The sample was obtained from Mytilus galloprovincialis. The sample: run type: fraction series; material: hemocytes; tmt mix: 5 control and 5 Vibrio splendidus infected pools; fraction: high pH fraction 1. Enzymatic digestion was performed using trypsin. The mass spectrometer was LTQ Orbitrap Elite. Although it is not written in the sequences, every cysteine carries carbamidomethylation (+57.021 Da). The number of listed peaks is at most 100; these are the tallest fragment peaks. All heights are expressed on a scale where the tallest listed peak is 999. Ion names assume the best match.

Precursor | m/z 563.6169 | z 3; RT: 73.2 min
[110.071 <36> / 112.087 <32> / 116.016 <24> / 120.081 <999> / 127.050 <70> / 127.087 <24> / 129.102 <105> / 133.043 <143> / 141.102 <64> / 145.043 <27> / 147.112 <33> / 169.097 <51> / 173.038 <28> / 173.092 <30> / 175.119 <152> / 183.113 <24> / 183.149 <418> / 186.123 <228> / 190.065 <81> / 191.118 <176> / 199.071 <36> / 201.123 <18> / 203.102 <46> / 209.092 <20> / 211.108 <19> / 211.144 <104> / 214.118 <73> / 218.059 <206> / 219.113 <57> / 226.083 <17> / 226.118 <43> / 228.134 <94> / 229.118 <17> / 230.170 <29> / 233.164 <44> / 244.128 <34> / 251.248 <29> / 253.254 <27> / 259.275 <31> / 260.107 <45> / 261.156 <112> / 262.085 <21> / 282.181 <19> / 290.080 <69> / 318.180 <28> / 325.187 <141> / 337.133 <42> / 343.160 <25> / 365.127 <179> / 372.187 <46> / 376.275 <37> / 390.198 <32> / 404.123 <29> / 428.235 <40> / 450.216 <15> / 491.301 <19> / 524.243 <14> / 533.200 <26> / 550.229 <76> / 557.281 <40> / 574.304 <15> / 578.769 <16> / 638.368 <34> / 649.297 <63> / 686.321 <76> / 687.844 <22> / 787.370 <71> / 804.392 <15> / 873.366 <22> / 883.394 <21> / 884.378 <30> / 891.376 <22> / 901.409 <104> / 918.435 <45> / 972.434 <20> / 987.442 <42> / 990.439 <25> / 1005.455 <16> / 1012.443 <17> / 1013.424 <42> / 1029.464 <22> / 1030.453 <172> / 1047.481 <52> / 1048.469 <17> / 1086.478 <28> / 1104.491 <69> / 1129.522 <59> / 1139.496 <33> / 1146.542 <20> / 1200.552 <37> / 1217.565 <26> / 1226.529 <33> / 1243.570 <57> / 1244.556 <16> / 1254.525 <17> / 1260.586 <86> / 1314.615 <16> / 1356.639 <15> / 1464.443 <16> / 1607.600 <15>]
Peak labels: R-NH3 immonium at 112.087 | F immonium at 120.081 | y1 at 175.119 | a2 at 191.118 | b2 at 219.113 | internal API at 282.181 | internal PIN at 325.187 | internal NVE at 343.160 | y3-NH3 at 428.235 | y8++ at 524.243 | y4-NH3 at 557.281 | y4 at 574.304 | y5-NH3 at 686.321 | y6-NH3 at 787.370 | y6 at 804.392 | y7-NH3 at 901.409 | y7 at 918.435 | y8-H2O at 1029.464 | y8-NH3 at 1030.453 | y8 at 1047.481 | y9-NH3 at 1129.522 | y9 at 1146.542 | y10-NH3 at 1243.570 | b11 at 1244.556 | y10 at 1260.586 | y11-NH3 at 1356.639
Interpretation: FAPINVENTEENRR
Assignment confidence: secure
Other possibilities: none close
Mods: none | Formula: C71H113N23O25 | Calculated mass: 1687.8278 Da | Mass error: +0.6 ppm | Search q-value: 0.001